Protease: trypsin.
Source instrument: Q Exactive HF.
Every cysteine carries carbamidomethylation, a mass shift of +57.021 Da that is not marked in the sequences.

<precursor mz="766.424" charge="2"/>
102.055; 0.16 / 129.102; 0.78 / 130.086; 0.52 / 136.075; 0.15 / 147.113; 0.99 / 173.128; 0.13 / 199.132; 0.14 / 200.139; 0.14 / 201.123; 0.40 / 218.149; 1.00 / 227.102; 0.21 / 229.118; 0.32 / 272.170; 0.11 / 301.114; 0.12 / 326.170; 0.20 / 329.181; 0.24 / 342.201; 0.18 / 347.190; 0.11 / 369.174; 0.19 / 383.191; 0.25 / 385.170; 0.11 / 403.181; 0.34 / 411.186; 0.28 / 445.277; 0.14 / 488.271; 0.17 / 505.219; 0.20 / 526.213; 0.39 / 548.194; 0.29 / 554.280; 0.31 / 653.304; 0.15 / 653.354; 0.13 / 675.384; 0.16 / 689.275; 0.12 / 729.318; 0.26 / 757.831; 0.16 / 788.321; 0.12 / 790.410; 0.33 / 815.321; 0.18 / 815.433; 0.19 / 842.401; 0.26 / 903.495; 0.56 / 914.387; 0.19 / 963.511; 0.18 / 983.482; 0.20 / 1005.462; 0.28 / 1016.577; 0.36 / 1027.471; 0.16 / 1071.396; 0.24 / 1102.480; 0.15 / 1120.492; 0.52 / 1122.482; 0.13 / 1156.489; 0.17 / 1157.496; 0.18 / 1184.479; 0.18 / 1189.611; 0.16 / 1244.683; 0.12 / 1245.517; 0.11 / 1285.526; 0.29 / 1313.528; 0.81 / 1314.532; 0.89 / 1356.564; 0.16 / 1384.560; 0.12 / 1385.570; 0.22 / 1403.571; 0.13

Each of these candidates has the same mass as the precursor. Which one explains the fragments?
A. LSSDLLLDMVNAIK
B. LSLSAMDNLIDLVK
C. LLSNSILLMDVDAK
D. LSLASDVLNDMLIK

Choose A, LSSDLLLDMVNAIK. b and y ions that find a matching peak: 9 for A, 2 for B, 2 for C and 2 for D.

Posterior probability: 98%
Explained peaks: y1 at 147.113, y1-H2O at 129.102, y8 at 903.495, y1-NH3 at 130.086, b2 at 201.123, y9 at 1016.577, b4 at 403.181, y7 at 790.410, int(DLL) at 342.201, y6 at 675.384, y4 at 445.277, a2 at 173.128, y11 at 1244.683, b4-H2O at 385.170